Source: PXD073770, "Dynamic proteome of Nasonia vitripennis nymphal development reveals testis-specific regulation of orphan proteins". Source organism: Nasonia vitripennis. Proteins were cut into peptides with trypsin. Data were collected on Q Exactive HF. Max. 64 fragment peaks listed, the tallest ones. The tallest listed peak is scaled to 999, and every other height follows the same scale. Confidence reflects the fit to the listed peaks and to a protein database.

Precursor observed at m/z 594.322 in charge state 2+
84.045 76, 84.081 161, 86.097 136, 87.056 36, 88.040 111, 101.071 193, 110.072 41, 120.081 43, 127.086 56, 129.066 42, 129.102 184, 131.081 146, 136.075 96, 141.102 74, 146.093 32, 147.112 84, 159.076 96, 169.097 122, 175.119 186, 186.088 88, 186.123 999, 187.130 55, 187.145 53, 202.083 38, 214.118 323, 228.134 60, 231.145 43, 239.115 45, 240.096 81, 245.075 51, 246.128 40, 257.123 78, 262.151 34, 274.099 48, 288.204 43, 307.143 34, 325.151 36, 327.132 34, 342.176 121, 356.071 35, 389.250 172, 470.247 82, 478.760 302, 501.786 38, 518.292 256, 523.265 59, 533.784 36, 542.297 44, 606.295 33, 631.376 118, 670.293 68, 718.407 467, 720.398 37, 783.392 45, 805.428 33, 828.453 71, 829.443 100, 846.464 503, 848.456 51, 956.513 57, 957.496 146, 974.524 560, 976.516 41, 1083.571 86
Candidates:
1. NVQQSIETIR | confident, 99%
Mods: none
Chemical formula: C49H86N16O18
Share of listed intensity explained: 66%
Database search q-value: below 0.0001
Neutral mass: 1186.629 Da
Order not shown by the fragments: N1-V2
Fragment ions:
84.045 76 (E-H2O immonium), 84.081 161 (?), 86.097 136 (L/I immonium), 87.056 36 (a1+), 88.040 111 (?), 101.071 193 (Q immonium), 110.072 41 (?), 120.081 43 (?), 127.086 56 (?), 129.066 42 (?), 129.102 184 (?), 131.081 146 (?), 136.075 96 (?), 141.102 74 (?), 146.093 32 (?), 147.112 84 (?), 159.076 96 (?), 169.097 122 (?), 175.119 186 (y1+), 186.088 88 (?), 186.123 999 (a2+), 187.130 55 (?), 187.145 53 (?), 202.083 38 (?), 214.118 323 (b2+), 228.134 60 (internal VQ), 231.145 43 (?), 239.115 45 (?), 240.096 81 (?), 245.075 51 (?), 246.128 40 (?), 257.123 78 (internal QQ), 262.151 34 (?), 274.099 48 (?), 288.204 43 (y2+), 307.143 34 (?), 325.151 36 (b3-NH3+), 327.132 34 (?), 342.176 121 (b3+), 356.071 35 (?), 389.250 172 (y3+), 470.247 82 (?), 478.760 302 (y8-H2O++), 501.786 38 (?), 518.292 256 (y4+), 523.265 59 (?), 533.784 36 (?), 542.297 44 (?), 606.295 33 (?), 631.376 118 (y5+), 670.293 68 (?), 718.407 467 (y6+), 720.398 37 (?), 783.392 45 (?), 805.428 33 (?), 828.453 71 (y7-H2O+), 829.443 100 (y7-NH3+), 846.464 503 (y7+), 848.456 51 (?), 956.513 57 (y8-H2O+), 957.496 146 (y8-NH3+), 974.524 560 (y8+), 976.516 41 (?), 1083.571 86 (?)